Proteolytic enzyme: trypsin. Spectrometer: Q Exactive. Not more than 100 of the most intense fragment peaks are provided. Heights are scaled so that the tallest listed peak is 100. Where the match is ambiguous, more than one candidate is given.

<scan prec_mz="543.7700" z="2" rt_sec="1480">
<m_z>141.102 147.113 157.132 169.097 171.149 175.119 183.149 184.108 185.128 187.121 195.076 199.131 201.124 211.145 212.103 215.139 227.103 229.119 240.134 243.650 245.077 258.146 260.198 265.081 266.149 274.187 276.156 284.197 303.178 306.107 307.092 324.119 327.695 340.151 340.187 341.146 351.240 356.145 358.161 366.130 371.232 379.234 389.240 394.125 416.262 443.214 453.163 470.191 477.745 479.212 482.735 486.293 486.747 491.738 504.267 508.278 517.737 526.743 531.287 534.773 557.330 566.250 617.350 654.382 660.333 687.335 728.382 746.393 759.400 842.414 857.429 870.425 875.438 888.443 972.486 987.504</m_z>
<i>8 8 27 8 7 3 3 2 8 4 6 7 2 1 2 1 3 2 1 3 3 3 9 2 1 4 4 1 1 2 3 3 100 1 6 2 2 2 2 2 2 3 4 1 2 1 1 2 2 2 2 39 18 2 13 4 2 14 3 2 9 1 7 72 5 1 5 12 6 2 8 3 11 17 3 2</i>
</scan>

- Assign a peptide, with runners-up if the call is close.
  NPEEIDELK (confidence 0.99)

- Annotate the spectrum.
  147.11: y1 | 184.11: a2 | 195.08: b2-NH3 | 212.10: b2 | 260.20: y2 | 324.12: b3-NH3 | 340.15: int. EID-H2O | 341.15: b3 | 356.15: int. PEE | 358.16: int. EID | 371.23: y3-H2O | 389.24: y3 | 453.16: b4-NH3 | 470.19: b4 | 477.75: y8-H2O 2+ | 486.75: y8 2+ | 504.27: y4 | 566.25: b5-NH3 | 617.35: y5 | 728.38: y6-H2O | 746.39: y6 | 857.43: y7-H2O | 875.44: y7 | 972.49: y8
Likely interfering peptide: VVEVEDIQR/2 at m/z 543.79, with 175.12: y1 | 303.18: y2 | 416.26: y3 | 531.29: y4 | 660.33: y5 | 759.40: y6 | 888.44: y7